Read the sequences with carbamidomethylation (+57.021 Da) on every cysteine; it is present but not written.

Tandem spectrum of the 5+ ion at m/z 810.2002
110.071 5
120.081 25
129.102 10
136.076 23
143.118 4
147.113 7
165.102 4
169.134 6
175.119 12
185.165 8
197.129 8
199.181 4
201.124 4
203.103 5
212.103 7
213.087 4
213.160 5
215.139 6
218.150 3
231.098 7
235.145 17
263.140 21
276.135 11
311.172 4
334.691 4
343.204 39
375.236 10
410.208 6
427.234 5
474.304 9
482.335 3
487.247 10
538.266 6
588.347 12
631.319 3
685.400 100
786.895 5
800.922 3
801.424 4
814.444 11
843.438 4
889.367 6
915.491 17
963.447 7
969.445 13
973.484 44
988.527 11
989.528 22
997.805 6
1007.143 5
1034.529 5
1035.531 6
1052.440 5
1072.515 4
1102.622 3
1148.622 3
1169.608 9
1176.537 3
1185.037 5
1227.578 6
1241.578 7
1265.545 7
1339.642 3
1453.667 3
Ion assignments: 110.07 [imm H], 120.08 [imm F], 136.08 [imm Y], 175.12 [y(1)], 197.13 [internal LT-H2O], 201.12 [internal SL], 203.10 [internal TE-CO], 212.10 [internal PN], 213.09 [internal TE-H2O], 215.14 [internal LT], 231.10 [internal TE], 235.15 [a(2)], 263.14 [b(2)], 276.14 [internal FQ], 311.17 [internal PNV], 334.69 [y(6)-NH3++], 343.20 [y(6)++], 375.24 [y(3)], 410.21 [b(3)], 474.30 [y(4)], 538.27 [b(4)], 588.35 [y(5)], 685.40 [y(6)], 786.90 [b(13)++], 814.44 [y(7)], 843.44 [b(14)++], 915.49 [y(8)], 969.45 [b(26)+++], 1007.14 [b(27)+++], 1453.67 [b(26)++]
Match: VYFQPEGHKFPIEIGSCNFTSHGESGLLTEPNVSLR
P(correct): 90%
Chemical formula: C181H272N48O56S
Monoisotopic mass: 4045.9633 Da
Mass error: +0.3 ppm
Matched intensity: 63%
Cleavages seen: 14 of 35
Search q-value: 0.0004
Measured neutral mass: 4045.965 Da
Order not fixed by the main ion series: V1-Y2, P5-E13, G15-G26, S34-L35

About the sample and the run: The protease here was trypsin. The measurements used Orbitrap Exploris 480 as the mass spectrometer and HCD for fragmentation.